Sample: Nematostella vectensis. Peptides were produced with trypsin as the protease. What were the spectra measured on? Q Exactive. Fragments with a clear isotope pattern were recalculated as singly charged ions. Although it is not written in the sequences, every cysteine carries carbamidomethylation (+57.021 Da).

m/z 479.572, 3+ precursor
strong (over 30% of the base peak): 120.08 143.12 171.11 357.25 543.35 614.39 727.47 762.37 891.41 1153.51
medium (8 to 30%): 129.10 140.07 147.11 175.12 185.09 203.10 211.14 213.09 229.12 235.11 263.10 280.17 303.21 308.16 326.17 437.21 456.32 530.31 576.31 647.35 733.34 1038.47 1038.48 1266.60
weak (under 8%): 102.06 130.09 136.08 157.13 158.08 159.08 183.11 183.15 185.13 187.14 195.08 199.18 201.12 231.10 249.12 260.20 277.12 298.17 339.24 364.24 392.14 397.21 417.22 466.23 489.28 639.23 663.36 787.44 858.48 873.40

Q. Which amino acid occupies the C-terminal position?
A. The residue is arginine (R).

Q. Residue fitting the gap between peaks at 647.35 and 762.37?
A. Here the gap is 115.02, a match for aspartate (D) with its residue mass of 115.03.

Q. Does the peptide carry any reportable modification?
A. No.

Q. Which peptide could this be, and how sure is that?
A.
  AVLDFEDASGEKR [secure, 99%]

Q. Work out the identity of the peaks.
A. 102.06 immonium E | 120.08 immonium F | 143.12 a2 | 171.11 b2 | 175.12 y1 | 303.21 y2 | 392.14 int(DFE) | 437.21 y8-H2O++ | 489.28 y4 | 576.31 y5 | 647.35 y6 | 762.37 y7 | 873.40 y8-H2O | 891.41 y8 | 1038.48 y9 | 1153.51 y10 | 1266.60 y11

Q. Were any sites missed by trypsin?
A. Yes, 1; the enzyme did not cut after K12.

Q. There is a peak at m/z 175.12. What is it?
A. For m/z 175.12, the assignment is y1: the last residue (R), charge 1+.